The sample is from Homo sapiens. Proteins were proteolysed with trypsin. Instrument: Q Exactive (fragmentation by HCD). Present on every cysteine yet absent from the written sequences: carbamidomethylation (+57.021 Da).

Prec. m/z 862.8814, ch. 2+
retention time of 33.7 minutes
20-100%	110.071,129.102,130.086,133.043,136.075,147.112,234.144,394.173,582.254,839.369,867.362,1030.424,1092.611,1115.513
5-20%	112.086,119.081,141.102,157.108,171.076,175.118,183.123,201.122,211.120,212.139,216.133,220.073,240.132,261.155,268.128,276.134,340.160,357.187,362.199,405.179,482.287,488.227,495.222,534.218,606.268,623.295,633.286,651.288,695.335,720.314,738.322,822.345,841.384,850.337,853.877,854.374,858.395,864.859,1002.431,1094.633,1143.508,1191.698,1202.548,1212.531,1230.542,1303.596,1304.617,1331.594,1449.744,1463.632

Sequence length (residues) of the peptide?
Number of residues: 14.

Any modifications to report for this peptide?
No modification to report.

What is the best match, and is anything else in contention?
- RAEMYSEYLSTCSK (99%)

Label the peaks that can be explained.
112.09 (immonium R-17); 129.10 (y1-18); 130.09 (y1-17); 133.04 (immonium C(cam)); 136.08 (immonium Y); 147.11 (y1); 201.12 (internal LS); 211.12 (b2-17); 216.13 (y2-18); 234.14 (y2); 340.16 (b3-17); 357.19 (b3); 394.17 (y3); 488.23 (b4); 495.22 (y4); 582.25 (y5); 623.30 (a5); 651.29 (b5); 695.34 (y6); 720.31 (b6-18); 738.32 (b6); 839.37 (a7); 850.34 (b7-17); 853.88 (p-18^2+); 854.37 (p-17^2+); 858.40 (y7); 867.36 (b7); 1002.43 (a8); 1030.42 (b8); 1115.51 (a9); 1143.51 (b9); 1202.55 (a10); 1212.53 (b10-18); 1230.54 (b10); 1303.60 (a11); 1331.59 (b11)

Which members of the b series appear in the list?
b3, b4, b5, b6, b7, b8, b9, b10 and b11.